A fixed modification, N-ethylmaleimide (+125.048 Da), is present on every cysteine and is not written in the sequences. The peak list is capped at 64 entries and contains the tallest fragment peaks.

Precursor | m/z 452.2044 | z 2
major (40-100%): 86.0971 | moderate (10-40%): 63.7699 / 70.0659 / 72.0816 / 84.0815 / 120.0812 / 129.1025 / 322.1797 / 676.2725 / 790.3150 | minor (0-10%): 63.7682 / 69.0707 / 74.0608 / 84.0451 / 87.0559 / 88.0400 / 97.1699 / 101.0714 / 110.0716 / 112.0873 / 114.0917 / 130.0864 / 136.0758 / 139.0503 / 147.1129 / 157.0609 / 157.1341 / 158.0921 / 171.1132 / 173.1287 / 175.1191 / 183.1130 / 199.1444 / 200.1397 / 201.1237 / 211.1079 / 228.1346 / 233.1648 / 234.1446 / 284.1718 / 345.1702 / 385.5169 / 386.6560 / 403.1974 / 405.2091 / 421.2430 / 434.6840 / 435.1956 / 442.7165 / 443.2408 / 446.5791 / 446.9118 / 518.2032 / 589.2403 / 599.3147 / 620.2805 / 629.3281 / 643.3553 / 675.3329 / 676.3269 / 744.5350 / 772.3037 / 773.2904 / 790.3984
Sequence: INSACDR - 99%
PTMs: only the fixed ones; Molecular formula: C35H58N12O14S; Theoretical neutral mass: 902.3916 Da; Precursor mass error: +2.9 ppm; Share of listed intensity explained: 44%; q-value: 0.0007; From protein: Leucine-rich PPR motif-containing protein, mitochondrial (bsf, Q9VJ86); Observed mass: 902.394 Da; Residues the ladder does not order: C5-D6
Identified fragments:
m/z 86.0971: L/I immonium
m/z 87.0559: N immonium
m/z 88.0400: D immonium
m/z 112.0873: R-NH3 immonium
m/z 158.0921: y1-NH3
m/z 175.1191: y1
m/z 200.1397: a2
m/z 211.1079: b2-NH3
m/z 228.1346: b2
m/z 386.6560: y6-H2O 2+
m/z 518.2032: y3
m/z 589.2403: y4
m/z 676.2725: y5
m/z 772.3037: y6-H2O
m/z 773.2904: y6-NH3
m/z 790.3150: y6

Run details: organism=Drosophila melanogaster. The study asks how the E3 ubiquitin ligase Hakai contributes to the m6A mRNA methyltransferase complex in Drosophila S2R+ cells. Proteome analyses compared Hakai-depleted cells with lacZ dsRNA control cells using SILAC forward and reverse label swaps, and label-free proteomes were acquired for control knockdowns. Conditions of this sample: strain: S2R+; material: cells; genotype: control knockdown (lacZ dsRNA). The peptides result from digestion with trypsin. The measurements used Q Exactive Plus as the mass spectrometer and HCD for fragmentation.